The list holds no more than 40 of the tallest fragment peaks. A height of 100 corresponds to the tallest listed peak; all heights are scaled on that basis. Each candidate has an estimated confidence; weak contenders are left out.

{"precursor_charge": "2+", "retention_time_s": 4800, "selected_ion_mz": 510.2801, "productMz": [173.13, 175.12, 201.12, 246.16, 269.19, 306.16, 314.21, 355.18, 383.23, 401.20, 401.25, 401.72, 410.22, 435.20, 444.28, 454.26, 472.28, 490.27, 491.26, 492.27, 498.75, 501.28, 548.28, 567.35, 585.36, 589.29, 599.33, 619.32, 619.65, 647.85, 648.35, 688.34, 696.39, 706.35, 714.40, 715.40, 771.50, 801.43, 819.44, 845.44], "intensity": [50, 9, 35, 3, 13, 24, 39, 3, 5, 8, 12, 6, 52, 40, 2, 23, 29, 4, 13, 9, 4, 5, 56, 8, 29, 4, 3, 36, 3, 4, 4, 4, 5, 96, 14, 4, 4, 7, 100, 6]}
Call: SLLSALEMR (almost certain)
Modifications: none
Calculated monoisotopic mass: 1018.5481 Da
Intensity explained: 88%
Peptide ends: one end was not made by the enzyme
Residues the ladder does not order: S1-L2
Fragment annotation:
ion	m/z
a2	173.13
y1	175.12
b2	201.12
y2	306.16
b3	314.21
b4-18	383.23
internal-SALE	401.20
y7^2+	410.22
y3	435.20
a5	444.28
b5-18	454.26
b5	472.28
p-18^2+	501.28
y4	548.28
b6-18	567.35
b6	585.36
y5	619.32
y6-18	688.34
b7-18	696.39
y6	706.35
b7	714.40
y7-18	801.43
y7	819.44
b8	845.44

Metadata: Proteins were proteolysed with trypsin. Instrument = LTQ Orbitrap Velos; fragmentation = CID.